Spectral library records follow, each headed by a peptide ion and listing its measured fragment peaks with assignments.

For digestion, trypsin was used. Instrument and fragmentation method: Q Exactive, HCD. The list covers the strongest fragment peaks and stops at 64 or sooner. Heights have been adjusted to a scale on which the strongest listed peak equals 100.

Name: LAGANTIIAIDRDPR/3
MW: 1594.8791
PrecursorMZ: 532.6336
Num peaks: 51
120.081 4
129.103 3
130.066 1
130.087 1
136.076 3
147.113 2
157.134 16 a2
158.093 1 y1-NH3
173.129 2
175.120 10 y1
185.129 10 b2
185.165 1
188.071 1
197.129 1 internal-TI-H2O
201.124 1
215.140 1 internal-TI
218.150 2
226.120 1
242.151 4 b3
244.166 1
254.163 3 y2-H2O
255.145 4 y2-NH3
272.139 3
272.173 100 y2
325.188 1
420.213 1
439.231 1
491.246 2
543.301 2 y4
560.283 2
571.284 4
592.293 2
631.329 2
684.371 8
696.852 2
697.355 2
706.391 6 y13++
707.324 3
741.907 3 y14++
797.451 5
898.503 5
995.525 1
998.442 1
1012.548 11
1068.623 4 y9
1083.586 3
1122.585 1
1123.588 2
1139.659 1
1140.605 48
1211.642 25
How sure: 99%

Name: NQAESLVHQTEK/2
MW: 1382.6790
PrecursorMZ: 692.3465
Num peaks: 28
129.102 6 y1-H2O
132.076 32
136.075 5
184.071 5
209.055 7
212.102 5
226.082 40 b2-NH3
243.108 72 b2
297.119 7 b3-NH3
314.145 41 b3
348.120 7
369.223 8
377.204 10 y3
488.237 9 y4-NH3
505.259 8 y4
560.277 21
590.247 9
626.811 13 y11-NH3++
642.320 63 y5
674.831 21
675.316 11
741.385 30 y6
854.467 25 y7
941.506 57 y8
1052.529 22 y9-H2O
1070.552 48 y9
1141.578 100 y10
1142.595 22
How sure: 99%

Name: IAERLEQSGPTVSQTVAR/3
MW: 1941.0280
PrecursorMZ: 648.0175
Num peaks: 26
101.071 14 Q immonium
110.072 22
129.102 18
130.086 16
136.076 45
147.113 19
175.119 33 y1
201.066 15
216.098 13 internal-QS
246.156 35 y2
252.420 15
446.271 18 y4
470.271 21 b4
536.952 14
560.279 39
576.932 16
661.362 100 y6
712.398 36 b6
760.430 73 y7
840.457 19 b7
861.476 38 y8
914.973 25 y17++
927.495 24 b8
958.526 41 y9
984.510 74 b9
1613.816 17
How sure: 99%